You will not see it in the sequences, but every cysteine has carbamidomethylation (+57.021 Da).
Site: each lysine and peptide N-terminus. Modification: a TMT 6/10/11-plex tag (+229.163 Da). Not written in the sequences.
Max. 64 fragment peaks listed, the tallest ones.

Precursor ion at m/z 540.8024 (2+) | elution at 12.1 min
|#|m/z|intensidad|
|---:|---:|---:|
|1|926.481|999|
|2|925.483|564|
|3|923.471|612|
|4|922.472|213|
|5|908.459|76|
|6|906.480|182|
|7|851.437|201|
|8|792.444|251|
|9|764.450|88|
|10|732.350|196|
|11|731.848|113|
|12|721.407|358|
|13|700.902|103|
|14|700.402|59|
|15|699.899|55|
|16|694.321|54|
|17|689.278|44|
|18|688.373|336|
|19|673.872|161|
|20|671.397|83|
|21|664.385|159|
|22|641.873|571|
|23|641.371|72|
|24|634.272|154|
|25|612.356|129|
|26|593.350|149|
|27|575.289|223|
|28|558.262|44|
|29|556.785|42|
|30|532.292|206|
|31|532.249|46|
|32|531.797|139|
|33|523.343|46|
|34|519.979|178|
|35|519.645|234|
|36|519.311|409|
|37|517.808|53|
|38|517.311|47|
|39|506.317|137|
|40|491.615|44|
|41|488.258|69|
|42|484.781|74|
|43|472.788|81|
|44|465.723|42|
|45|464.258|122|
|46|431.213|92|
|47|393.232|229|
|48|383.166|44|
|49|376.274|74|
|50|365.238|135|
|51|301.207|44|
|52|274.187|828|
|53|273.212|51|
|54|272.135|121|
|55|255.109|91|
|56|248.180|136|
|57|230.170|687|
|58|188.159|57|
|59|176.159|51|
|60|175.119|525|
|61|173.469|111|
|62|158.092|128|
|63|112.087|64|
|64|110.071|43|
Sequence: YLSAGANR
Estimated confidence: 99%
Mods: only the fixed ones | Formula: C44[13C]4H78N13[15N]O14 | Monoisotopic mass: 1079.5926 Da | Share of listed intensity explained: 36% | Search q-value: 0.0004 | From protein: Elongator complex protein 2 (CTHT_0062040, G0SE12) | Position in protein: 14-21 | Precursor neutral mass: 1079.590 Da
Fragment annotation:
112.09  imm(R-NH3)
158.09  y1-NH3
175.12  y1
230.17  cleaved tag
272.14  y2-NH3
365.24  a1
393.23  b1
488.26  y5
506.32  b2
531.80  precursor-H2O^2
532.29  precursor-NH3^2
558.26  y6-NH3
575.29  y6
593.35  b3
664.39  b4
688.37  y7
721.41  b5
764.45  a6
792.44  b6
906.48  b7

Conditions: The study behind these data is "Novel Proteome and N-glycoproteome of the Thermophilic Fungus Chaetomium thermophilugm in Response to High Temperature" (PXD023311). Biological source: Thermochaetoides thermophila. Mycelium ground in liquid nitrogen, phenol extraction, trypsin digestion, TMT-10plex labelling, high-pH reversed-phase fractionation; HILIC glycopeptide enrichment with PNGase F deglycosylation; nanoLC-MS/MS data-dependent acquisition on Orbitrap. Conditions of this sample: strain: CGMCC 3.17990; material: mycelium; medium: CCM medium; time: 3 days growth; temperature: 30, 50 and 55 °C mixed in one TMT set; fraction: 2. The protease used was trypsin. MS instrument: Q Exactive Plus | fragmentation: HCD.